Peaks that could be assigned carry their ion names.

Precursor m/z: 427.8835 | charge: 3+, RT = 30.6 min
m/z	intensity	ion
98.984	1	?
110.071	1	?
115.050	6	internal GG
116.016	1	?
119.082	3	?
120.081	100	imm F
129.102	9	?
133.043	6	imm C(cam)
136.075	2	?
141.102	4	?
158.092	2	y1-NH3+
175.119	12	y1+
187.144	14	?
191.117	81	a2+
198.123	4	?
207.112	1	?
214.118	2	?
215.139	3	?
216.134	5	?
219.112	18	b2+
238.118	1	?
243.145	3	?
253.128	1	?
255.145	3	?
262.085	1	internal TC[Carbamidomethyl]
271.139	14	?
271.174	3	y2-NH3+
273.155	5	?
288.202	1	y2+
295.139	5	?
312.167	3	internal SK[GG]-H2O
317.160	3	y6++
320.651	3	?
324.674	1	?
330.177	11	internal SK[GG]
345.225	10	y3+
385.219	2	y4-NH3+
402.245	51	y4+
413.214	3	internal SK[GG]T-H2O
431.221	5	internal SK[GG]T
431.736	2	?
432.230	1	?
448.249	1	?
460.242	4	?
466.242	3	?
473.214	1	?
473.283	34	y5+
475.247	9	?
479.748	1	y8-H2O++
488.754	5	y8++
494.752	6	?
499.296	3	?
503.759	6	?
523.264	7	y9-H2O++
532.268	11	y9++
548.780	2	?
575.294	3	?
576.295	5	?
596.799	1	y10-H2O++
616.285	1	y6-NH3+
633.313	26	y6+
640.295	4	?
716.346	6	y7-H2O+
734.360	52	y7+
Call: AFSK[GG]TC[Carbamidomethyl]AGGLR (99%)
Mods: a diglycine remnant of ubiquitin on K4 and carbamidomethylation on C6; Formula: C53H88N18O17S; Mass error: -0.7 ppm; Explained intensity: 77%; From protein: Molybdate-anion transporter (Mfsd5, Q921Y4); Residues: 231-241; Neutral mass: 1280.629 Da

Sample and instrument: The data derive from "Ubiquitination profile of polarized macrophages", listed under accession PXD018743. Species sampled: Mus musculus. Sample conditions: material: macrophages; treatment: vehicle (PBS); extract: K-ε-GG ubiquitin remnant peptide enrichment. The peptides come from proteins digested with trypsin. MS2 spectra: HCD, acquired on Q Exactive.